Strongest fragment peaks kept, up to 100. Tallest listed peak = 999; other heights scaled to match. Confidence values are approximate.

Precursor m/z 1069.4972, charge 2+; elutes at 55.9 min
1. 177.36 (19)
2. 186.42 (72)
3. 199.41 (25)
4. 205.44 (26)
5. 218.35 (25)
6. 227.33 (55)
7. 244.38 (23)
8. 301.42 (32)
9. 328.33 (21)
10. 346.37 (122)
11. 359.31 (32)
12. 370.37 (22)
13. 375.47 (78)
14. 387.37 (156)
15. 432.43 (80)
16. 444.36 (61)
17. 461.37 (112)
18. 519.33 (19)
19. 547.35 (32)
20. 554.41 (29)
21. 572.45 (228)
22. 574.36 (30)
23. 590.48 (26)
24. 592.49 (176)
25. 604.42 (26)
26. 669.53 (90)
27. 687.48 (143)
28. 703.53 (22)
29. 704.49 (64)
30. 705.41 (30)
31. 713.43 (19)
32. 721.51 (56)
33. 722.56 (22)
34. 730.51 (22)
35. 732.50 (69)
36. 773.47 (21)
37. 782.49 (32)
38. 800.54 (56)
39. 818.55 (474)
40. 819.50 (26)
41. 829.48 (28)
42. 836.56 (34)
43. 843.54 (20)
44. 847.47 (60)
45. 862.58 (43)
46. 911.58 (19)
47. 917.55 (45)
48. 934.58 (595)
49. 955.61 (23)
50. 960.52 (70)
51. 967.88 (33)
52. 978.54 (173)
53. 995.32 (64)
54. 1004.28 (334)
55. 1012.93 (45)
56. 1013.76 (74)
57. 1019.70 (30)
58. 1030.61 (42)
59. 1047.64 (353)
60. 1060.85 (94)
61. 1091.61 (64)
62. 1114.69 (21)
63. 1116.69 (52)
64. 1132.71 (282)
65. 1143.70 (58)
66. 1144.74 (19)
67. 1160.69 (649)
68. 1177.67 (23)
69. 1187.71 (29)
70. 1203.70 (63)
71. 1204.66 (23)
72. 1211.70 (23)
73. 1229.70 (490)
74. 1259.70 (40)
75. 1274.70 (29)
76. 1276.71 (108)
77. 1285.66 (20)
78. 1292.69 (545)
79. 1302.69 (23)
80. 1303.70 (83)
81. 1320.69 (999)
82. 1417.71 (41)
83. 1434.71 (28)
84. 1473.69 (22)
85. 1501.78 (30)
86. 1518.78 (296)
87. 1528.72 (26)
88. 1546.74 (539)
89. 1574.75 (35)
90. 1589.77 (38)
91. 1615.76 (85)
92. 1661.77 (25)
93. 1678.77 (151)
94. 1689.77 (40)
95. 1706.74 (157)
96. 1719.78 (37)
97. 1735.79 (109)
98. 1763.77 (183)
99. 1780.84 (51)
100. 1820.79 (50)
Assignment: GFLTERDDILC(cam)PEC(cam)GKDI (confidence 99%)
Modifications: carbamidomethylation on C11 and carbamidomethylation on C14 | Calculated monoisotopic mass: 2136.9820 Da | Mass error: -1.0 ppm | Explained intensity: 64% | Bonds covered: 12 of 17 | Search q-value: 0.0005 | From protein: Four and a half LIM domains protein 2 (FHL2, A0A6J0STJ7) | Residues: 262-279 | Taxon: Pogona vitticeps
Fragment ions:
177.36	a2
375.47	y3
432.43	y4
574.36	y5-H2O
592.49	y5
687.48	b6-NH3
703.53	y6-H2O
721.51	y6
722.56	y6 isotope
800.54	y7-H2O
818.55	y7
917.55	b8-NH3
934.58	b8
960.52	y8-H2O
978.54	y8
1004.28	b17 2+
1019.70	a9
1030.61	b9-NH3
1047.64	b9
1060.85	prec-H2O 2+
1091.61	y9
1132.71	a10
1143.70	b10-NH3
1144.74	b10-NH3 isotope
1160.69	b10
1187.71	y10-NH3
1303.70	b11-NH3
1320.69	b11
1434.71	y12
1518.78	a13
1528.72	b13-H2O
1546.74	b13
1678.77	a14
1689.77	b14-NH3
1706.74	b14
1719.78	y14
1735.79	a15
1763.77	b15
1820.79	y15

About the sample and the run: Sample from Pogona vitticeps. The digesting enzyme was trypsin. MS used: Orbitrap Fusion Lumos. Fragments were measured at unit resolution, so match them within 0.5 m/z.